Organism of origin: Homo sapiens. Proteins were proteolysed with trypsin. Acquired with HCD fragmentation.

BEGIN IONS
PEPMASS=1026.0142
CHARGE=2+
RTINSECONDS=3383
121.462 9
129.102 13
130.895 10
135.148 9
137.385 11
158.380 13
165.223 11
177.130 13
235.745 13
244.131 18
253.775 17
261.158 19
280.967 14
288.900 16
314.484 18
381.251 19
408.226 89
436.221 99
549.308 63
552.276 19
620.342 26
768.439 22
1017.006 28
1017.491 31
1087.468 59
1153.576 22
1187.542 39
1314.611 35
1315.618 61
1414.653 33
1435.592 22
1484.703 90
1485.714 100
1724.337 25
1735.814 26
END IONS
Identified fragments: 129.10 [y1-H2O], 244.13 [y2-NH3], 261.16 [y2], 381.25 [int(PVIA)], 408.23 [y3], 436.22 [b5-NH3], 549.31 [b6-NH3], 552.28 [y5], 620.34 [b7-NH3], 1017.01 [p-NH3 2+], 1087.47 [y9], 1314.61 [y11], 1315.62 [y11 M+1], 1484.70 [y13], 1485.71 [y13 M+1]
Match: QAGPVIAVQVENEYGSFNK at M+1 (confidence 0.85)
PTMs: none
Formula: C91H140N24O30
Monoisotopic mass: 2049.0167 Da
Matched intensity: 66%
From protein: Beta-galactosidase-1-like protein 3 (GLB1L3, Q8NCI6)
Location: 215-233
Organism: Homo sapiens
Precursor neutral mass: 2050.014 Da (M+1 peak)
Order taken from the database: Q1-I6, A7-V8, Q9-V10, E11-Y14, G15-S16, N18-K19